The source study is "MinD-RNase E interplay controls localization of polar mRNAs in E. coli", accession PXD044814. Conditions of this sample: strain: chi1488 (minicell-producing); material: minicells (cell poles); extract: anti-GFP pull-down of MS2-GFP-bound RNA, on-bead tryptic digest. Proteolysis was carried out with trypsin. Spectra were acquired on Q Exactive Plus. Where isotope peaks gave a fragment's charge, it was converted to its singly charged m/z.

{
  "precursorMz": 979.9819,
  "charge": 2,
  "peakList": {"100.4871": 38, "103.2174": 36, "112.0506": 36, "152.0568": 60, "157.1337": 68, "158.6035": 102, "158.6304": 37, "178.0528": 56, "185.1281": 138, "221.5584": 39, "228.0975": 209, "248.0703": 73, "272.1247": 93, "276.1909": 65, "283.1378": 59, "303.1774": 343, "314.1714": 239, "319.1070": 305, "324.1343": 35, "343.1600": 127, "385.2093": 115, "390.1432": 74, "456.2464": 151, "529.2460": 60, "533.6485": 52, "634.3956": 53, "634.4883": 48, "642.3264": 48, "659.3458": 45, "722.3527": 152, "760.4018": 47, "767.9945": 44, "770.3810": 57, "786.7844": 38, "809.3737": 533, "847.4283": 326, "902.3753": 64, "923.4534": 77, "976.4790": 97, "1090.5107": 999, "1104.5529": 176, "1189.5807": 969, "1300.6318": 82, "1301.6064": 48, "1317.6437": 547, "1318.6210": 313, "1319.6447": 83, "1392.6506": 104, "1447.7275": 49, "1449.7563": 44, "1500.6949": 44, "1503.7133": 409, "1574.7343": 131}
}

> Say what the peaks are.
ion	m/z
a2	157.1337
b2	185.1281
internal AEA	272.1247
y3	303.1774
b3	314.1714
internal VNE	343.1600
b4	385.2093
b5	456.2464
b6	642.3264
y6	659.3458
y7	760.4018
b7	770.3810
y8	847.4283
y17(2+)	923.4534
y9	976.4790
y10	1090.5107
y11	1189.5807
b12	1300.6318
y12	1317.6437
y13	1503.7133
y14	1574.7343

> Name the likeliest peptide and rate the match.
{"IAEAAWQVNESTENIGAR": 0.99}

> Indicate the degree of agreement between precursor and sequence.
-0.1 ppm, based on a calculated m/z of 979.9820.

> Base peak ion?
Ion: y10. m/z: 1090.5107. Corresponds to the last 10 residues (NESTENIGAR), charge 1+.

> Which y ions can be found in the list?
y3, y6, y7, y8, y9, y10, y11, y12, y13, y14 and y17.

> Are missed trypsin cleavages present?
Count: 0.